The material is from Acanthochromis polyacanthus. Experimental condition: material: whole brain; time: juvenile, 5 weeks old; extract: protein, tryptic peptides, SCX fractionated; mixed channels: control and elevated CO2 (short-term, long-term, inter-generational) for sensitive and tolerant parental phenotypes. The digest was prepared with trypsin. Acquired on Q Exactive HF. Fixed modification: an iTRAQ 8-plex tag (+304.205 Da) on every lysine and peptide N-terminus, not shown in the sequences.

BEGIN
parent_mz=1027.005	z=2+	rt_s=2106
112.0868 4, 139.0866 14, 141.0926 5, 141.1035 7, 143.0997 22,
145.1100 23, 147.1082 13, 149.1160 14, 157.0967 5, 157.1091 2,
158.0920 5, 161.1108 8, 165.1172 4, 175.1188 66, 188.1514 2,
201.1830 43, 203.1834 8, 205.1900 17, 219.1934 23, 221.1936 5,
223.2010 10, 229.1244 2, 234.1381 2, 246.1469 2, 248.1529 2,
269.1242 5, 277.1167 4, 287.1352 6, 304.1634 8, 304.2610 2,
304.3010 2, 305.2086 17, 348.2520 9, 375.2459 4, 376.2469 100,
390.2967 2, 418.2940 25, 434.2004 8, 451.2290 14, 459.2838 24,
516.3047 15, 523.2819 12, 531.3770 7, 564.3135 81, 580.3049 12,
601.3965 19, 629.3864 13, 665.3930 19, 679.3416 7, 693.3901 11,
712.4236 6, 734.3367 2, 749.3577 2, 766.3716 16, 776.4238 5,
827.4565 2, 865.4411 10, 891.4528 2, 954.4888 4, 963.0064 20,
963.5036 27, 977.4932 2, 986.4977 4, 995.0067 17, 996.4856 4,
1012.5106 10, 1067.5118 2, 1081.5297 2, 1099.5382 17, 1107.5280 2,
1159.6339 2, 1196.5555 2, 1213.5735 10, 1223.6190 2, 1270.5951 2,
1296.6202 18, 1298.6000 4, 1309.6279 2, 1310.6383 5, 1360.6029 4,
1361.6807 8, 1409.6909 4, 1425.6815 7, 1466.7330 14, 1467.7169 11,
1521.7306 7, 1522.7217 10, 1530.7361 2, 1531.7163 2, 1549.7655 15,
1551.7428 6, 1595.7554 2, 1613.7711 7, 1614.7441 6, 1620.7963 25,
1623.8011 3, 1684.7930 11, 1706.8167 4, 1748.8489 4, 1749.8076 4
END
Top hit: AM[Oxidation]GIM[Oxidation]NSFVSDIFER
Confidence: 0.99
Mods: oxidation on M2 and oxidation on M5 | Elemental formula: C82[13C]7H141N22[15N]O28S2 | Explained intensity: 49% | Bonds covered: 14 of 14
What each peak is:
175.1188  y1
304.1634  y2
451.2290  y3
564.3135  y4
679.3416  y5
766.3716  y6
865.4411  y7
1012.5106  y8
1099.5382  y9
1213.5735  y10
1360.6029  y11
1530.7361  y13
376.2469  b1
523.2819  b2
580.3049  b3
693.3901  b4
157.1091  y1-18
158.0920  y1-17
287.1352  y2-17
434.2004  y3-17
1081.5297  y9-18
1196.5555  y10-17
1296.6202  y11-64
1466.7330  y13-64
1613.7711  y14-64
459.2838  b2-64
516.3047  b3-64
776.4238  b5-64
1270.5951  b9-17
348.2520  a1
665.3930  a4
995.0067  precursor-64^2
112.0868  immonium R-17